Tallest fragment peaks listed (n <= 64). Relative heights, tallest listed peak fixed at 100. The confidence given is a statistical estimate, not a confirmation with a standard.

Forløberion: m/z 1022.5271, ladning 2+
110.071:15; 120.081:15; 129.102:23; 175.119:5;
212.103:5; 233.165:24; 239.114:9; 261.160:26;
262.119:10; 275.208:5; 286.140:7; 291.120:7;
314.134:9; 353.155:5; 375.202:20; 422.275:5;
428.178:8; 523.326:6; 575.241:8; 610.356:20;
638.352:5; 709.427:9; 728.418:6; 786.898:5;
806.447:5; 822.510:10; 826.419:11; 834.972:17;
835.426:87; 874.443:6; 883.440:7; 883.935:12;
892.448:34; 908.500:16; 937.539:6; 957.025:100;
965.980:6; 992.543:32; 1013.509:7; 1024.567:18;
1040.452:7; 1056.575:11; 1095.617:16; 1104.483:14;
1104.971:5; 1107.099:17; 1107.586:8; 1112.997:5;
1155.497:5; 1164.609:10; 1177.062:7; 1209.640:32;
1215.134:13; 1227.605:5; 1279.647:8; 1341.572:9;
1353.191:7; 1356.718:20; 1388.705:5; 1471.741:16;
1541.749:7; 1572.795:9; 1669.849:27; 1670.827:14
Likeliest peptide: IFNPTDFNASDIVSTFKK (secure, 99%)
Mods: none | Elemental formula: C94H142N22O29 | Monoisotopic mass: 2043.0313 Da | Mass error: +4.1 ppm | Matched intensity: 54% | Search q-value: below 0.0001 | Organism: Akkermansia muciniphila | Precursor neutral mass: 2043.040 Da | Stretches of unproven order: N8-A9
Interpreted peaks: 120.081 (imm F); 129.102 (y1-H2O); 212.103 (int(NP)); 233.165 (a2); 261.160 (b2); 262.119 (int(FN)); 275.208 (y2); 314.134 (int(PTD)); 375.202 (b3); 422.275 (y3); 428.178 (int(NPTD)); 523.326 (y4); 610.356 (y5); 709.427 (y6); 786.898 (y14++); 822.510 (y7); 826.419 (y15-H2O++); 835.426 (y15++); 883.440 (y16-H2O++); 883.935 (y16-NH3++); 892.448 (y16++); 937.539 (y8); 965.980 (y17++); 1013.509 (precursor-H2O++); 1024.567 (y9); 1209.640 (y11); 1356.718 (y12); 1471.741 (y13); 1572.795 (y14); 1669.849 (y15)

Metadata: Sample species: Akkermansia muciniphila ATCC BAA-835. The sample: strain: MucT (ATCC BAA-835); material: cells; medium: basal medium; treatment: vehicle control; time: 21 h. Enzymatic digestion was performed using trypsin. The instrument was Orbitrap Exploris 480, and the fragmentation method was HCD.